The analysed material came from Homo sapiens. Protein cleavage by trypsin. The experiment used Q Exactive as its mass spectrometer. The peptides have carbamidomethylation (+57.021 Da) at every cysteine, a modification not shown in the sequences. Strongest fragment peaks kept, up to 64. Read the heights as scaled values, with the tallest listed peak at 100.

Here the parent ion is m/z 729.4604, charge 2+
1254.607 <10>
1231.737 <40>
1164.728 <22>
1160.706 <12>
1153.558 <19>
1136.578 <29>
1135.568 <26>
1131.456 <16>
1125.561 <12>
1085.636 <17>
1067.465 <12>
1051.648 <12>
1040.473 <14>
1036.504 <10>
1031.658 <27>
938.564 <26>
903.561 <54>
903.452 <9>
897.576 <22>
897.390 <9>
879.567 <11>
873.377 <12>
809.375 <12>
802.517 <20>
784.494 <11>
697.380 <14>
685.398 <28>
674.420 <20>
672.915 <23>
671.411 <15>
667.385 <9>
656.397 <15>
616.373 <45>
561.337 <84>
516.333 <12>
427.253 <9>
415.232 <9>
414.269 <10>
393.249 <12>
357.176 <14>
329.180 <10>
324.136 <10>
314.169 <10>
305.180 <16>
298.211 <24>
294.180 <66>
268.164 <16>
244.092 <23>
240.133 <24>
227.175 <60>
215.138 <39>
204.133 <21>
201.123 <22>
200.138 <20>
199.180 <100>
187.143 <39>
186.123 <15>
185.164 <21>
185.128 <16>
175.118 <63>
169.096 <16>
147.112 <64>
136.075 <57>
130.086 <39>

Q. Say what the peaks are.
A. y1-NH3 at 130.086 | y1 at 147.112 | int. PA at 169.096 | int. IA at 185.128 | a2 at 199.180 | b2 at 227.175 | int. PAV at 268.164 | y2 at 294.180 | b3 at 298.211 | int. IAE at 314.169 | int. AEK at 329.180 | y3 at 393.249 | int. PAVF at 415.232 | b4 at 427.253 | y9++ at 516.333 | y5 at 561.337 | y11++ at 616.373 | b6 at 656.397 | y12++ at 672.915 | y6 at 674.420 | b7 at 784.494 | y7 at 802.517 | b8-H2O at 879.567 | b8 at 897.576 | y8 at 903.561 | y9 at 1031.658 | y10 at 1160.706 | b11 at 1164.728 | y11 at 1231.737

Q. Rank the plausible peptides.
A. IIAEKTKIPAVFK
Posterior probability: 99%